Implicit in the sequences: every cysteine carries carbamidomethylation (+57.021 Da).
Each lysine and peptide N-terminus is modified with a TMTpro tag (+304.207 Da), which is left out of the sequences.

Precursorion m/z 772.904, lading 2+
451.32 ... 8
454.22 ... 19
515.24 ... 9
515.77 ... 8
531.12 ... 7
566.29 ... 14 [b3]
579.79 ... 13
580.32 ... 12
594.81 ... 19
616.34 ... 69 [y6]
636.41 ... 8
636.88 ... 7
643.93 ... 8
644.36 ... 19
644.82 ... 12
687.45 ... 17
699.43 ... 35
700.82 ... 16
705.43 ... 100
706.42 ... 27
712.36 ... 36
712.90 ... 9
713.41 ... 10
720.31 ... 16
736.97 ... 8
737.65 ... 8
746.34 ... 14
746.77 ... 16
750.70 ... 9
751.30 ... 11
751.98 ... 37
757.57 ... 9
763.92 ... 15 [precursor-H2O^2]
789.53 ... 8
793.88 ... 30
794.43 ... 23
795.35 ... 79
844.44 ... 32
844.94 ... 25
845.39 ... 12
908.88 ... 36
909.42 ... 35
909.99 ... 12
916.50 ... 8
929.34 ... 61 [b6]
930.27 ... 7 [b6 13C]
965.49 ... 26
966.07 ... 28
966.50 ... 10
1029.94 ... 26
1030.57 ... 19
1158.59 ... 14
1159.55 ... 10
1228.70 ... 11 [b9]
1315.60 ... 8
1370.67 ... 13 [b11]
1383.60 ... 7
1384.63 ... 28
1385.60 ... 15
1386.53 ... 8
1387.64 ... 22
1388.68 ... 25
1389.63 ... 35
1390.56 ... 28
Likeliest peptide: GGFFTDIGEAAR - 90%
PTMs: only the fixed ones
Monoisotopic mass: 1543.7955 Da
Measured neutral mass: 1543.793 Da
Order taken from the database: G1-F3, F4-D6, I7-E9

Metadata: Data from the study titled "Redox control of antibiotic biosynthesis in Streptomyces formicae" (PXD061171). Source organism: Streptomyces formicae. Recorded for this sample: material: whole-cell biomass; medium: SFM agar; time: 5 days growth. Digestion enzyme: trypsin. The fragmentation method was CID, and the measurements were made on Orbitrap Eclipse. Expect fragment mass errors of up to 0.5 m/z.